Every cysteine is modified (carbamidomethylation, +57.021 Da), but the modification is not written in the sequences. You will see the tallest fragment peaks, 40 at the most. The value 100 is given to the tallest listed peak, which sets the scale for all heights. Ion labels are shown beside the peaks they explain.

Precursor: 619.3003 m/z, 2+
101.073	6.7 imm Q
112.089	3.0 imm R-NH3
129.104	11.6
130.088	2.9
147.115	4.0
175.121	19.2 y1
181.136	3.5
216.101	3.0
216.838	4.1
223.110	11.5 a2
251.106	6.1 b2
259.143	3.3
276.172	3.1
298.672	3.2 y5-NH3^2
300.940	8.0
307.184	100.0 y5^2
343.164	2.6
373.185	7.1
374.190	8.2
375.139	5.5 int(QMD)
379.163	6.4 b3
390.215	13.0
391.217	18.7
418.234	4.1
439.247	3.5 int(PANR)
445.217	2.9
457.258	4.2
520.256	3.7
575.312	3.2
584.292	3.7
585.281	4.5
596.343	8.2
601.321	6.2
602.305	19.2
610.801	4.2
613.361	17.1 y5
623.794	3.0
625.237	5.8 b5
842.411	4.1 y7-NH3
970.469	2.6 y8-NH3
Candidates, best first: {"SYQMDPANRR": "strong"}
Mods: none
Elemental formula: C50H80N18O17S
Precursor error: +15.4 ppm
Source protein: Delta-aminolevulinic acid dehydratase (hemB, A0A291KIZ4)
Protein's organism: Brochothrix thermosphacta
Residues whose order the peaks leave open: S1-Y2, M4-D5, P6-R9

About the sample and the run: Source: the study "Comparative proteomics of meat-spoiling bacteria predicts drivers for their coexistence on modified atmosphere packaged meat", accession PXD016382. Experimental condition: material: bacterial cells; medium: meat simulation medium; time: exponential growth phase. The sample was digested using trypsin. Mass spectrometer: Q Exactive HF-X. Fragmentation method: HCD.